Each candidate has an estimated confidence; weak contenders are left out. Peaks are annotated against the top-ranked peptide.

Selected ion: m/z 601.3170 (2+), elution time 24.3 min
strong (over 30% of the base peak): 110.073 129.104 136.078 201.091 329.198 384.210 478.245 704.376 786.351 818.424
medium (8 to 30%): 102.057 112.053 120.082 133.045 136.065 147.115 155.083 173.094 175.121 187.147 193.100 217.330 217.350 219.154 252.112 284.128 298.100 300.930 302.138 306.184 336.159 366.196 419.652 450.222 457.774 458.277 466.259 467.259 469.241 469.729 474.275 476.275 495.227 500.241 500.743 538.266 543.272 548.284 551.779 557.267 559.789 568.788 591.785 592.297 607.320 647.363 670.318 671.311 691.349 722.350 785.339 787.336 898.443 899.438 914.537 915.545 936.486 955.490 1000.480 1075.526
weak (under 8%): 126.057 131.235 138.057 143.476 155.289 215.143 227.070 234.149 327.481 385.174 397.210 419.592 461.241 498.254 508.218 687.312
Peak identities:
* 110.073 = imm H
* 120.082 = imm F
* 175.121 = y1
* 219.154 = a2
* 366.196 = b3-H2O
* 384.210 = b3
* 469.241 = y9-H2O 2+
* 469.729 = y9-NH3 2+
* 478.245 = y9 2+
* 498.254 = b4
* 543.272 = y10-NH3 2+
* 548.284 = y5
* 551.779 = y10 2+
* 647.363 = y6
* 704.376 = y7
* 818.424 = y8
* 955.490 = y9
Best match: VFHNGVSTANR (99%)
Modifications: none
Error: +16.2 ppm
Share of listed intensity explained: 32%
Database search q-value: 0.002
Protein: Ribonuclease P protein component (rnpA, A0A2R8A454)
Protein positions: 16-26
Organism: Carnobacterium divergens
Residues the ladder does not order: S7-N10

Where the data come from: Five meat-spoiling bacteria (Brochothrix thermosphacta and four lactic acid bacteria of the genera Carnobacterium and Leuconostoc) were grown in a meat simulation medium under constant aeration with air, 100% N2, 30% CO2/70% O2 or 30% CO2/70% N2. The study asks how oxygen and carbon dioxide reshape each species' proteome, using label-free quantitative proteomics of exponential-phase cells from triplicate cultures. Recorded for this sample: material: bacterial cells; medium: meat simulation medium; time: exponential growth phase. Peptides were produced with trypsin as the protease. The peptide ions were fragmented by HCD; the mass spectrometer was Q Exactive HF-X.